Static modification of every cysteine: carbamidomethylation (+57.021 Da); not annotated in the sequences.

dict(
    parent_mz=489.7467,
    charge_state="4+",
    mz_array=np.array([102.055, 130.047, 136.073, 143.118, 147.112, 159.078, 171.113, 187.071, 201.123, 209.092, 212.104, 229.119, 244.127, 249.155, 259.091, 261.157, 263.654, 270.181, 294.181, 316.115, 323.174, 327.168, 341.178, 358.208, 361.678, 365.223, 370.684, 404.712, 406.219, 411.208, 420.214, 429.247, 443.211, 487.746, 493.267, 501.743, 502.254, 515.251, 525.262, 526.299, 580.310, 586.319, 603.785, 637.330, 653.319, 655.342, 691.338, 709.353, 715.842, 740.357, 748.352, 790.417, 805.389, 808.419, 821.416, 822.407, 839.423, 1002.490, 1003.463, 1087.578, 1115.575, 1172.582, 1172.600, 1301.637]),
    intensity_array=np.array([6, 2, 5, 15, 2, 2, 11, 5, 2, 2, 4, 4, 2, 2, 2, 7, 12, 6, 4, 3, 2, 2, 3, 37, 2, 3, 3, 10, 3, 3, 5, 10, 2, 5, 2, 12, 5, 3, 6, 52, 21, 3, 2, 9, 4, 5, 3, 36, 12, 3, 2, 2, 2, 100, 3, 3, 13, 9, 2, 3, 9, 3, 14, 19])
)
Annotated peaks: 147.112 is y1, 261.157 is y2, 358.208 is y3, 429.247 is y4, 526.299 is y5, 263.654 is y5++, 655.342 is y6, 525.262 is b4, 653.319 is b5, 327.168 is b5++, 740.357 is b6, 370.684 is b6++, 839.423 is b7, 420.214 is b7++, 1002.490 is b8, 501.743 is b8++, 1115.575 is b9, 1172.582 is b10, 1301.637 is b11, 715.842 is b12++, 244.127 is y2-NH3, 341.178 is y3-NH3, 637.330 is y6-H2O, 361.678 is b6-H2O++, 821.416 is b7-H2O, 822.407 is b7-NH3, 411.208 is b7-H2O++, 1087.578 is a9, 143.118 is int. LG-CO, 159.078 is int. GE-CO, 171.113 is int. LG, 187.071 is int. GE, 212.104 is int. PN, 259.091 is int. EE, 316.115 is int. GEE, 102.055 is imm. E, 136.073 is imm. Y
Top candidate: KCVHQSVYLGEEPAPNK, firm, 99%
Modified residues: only the fixed ones
Molecular formula: C85H134N24O27S
Monoisotopic mass: 1954.9571 Da
Backbone bonds with an ion: 13 of 16
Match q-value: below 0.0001
Observed mass: 1954.958 Da
Stretches of unproven order: K1-H4

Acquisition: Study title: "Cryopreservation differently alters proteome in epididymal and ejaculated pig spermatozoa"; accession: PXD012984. The sample derives from Sus scrofa domesticus. Protease for the digest: trypsin. MS instrument: TripleTOF 5600.